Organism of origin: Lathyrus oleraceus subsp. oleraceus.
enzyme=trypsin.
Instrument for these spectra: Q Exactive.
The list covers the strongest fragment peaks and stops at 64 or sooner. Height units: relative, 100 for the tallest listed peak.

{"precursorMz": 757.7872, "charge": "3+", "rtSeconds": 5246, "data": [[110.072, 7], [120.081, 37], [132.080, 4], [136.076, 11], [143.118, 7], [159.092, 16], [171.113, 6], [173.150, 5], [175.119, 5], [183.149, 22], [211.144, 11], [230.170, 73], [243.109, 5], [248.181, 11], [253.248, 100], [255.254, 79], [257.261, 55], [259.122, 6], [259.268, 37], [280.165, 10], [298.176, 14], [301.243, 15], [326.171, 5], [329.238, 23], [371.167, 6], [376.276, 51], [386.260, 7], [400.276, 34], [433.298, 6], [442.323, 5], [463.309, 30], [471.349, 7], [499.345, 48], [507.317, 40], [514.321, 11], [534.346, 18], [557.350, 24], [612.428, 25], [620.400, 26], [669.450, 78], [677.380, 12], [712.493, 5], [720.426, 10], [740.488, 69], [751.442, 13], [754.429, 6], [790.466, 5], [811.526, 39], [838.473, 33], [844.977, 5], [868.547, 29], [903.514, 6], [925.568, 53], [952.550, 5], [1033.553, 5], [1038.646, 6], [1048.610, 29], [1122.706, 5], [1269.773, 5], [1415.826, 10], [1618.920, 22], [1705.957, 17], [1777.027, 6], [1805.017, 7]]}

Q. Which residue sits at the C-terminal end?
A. K, lysine.

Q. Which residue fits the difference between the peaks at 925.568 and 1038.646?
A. It works out to 113.078, which fits leucine or isoleucine (L/I) (residue mass 113.084).

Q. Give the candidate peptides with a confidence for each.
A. [+229.1629]-VAVLGAAGGIGQPLSMLMK[+229.1629] [confident, 99%]

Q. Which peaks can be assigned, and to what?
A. 143.118 = internal AV-CO, 171.113 = internal AV, 183.149 = internal PL-CO, 211.144 = internal PL, 230.170 = cleaved tag, 280.165 = internal PLS-H2O, 298.176 = internal PLS, 301.243 = a1, 329.238 = b1, 376.276 = y1, 400.276 = b2, 471.349 = a3, 499.345 = b3, 507.317 = y2, 612.428 = b4, 620.400 = y3, 669.450 = b5, 712.493 = a6, 740.488 = b6, 751.442 = y4, 811.526 = b7, 838.473 = y5, 868.547 = b8, 925.568 = b9, 1038.646 = b10, 1048.610 = y7
Apparently also in the isolation window: [+229.1629]-GVQYLNEIK[+229.1629]DSVVAGFQWASK[+229.1629], charge 4, m/z 757.43; its peaks: 386.260 = b2, 463.309 = y2, 514.321 = b3, 534.346 = y3, 677.380 = b4, 720.426 = y4, 790.466 = b5, 1033.553 = b7, 1618.920 = b10, 1705.957 = b11, 1805.017 = b12